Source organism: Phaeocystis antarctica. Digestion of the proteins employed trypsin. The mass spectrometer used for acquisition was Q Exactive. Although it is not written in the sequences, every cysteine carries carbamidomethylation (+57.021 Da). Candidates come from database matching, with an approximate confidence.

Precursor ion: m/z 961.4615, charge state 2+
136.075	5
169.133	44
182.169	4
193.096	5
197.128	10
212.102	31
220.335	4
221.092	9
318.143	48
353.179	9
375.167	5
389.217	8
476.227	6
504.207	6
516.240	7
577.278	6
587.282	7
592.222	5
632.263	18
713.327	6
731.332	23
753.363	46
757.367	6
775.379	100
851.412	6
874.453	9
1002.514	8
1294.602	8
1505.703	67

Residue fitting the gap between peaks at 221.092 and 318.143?
The residue matching the gap of 97.051 is proline (P), residue mass 97.053.

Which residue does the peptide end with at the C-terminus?
It is lysine (K).

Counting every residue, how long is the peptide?
It contains 17 residues.

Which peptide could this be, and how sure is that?
GYPVPNYEQVPTTAEEK (0.99)

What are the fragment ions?
  775.379 y7
  1505.703 y13
  318.143 b3
  753.363 y13(2+)
  169.133 PV-28 internal
  212.102 PN internal
  731.332 PNYEQV internal
  632.263 PNYEQ internal
  197.128 PV internal
  874.453 y8
  221.092 b2
  1002.514 y9
  1294.602 y11
  577.278 y5
  757.367 y7-18
  504.207 PNYE internal
  851.412 y15(2+)
  476.227 y4
  136.075 immonium Y
  193.096 a2
  375.167 PNY internal

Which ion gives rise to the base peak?
You are looking at y7 at m/z 775.379, which corresponds to the last 7 residues (PTTAEEK), charge 1+.

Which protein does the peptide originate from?
Isocitrate dehydrogenase (NADP(+)) (PANT1444_LOCUS1262, A0A7S0H6H7), residues 128 to 144.

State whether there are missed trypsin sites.
None present.

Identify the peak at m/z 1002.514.
Assignment for m/z 1002.514: y9, i.e. the last 9 residues (QVPTTAEEK), charge 1+.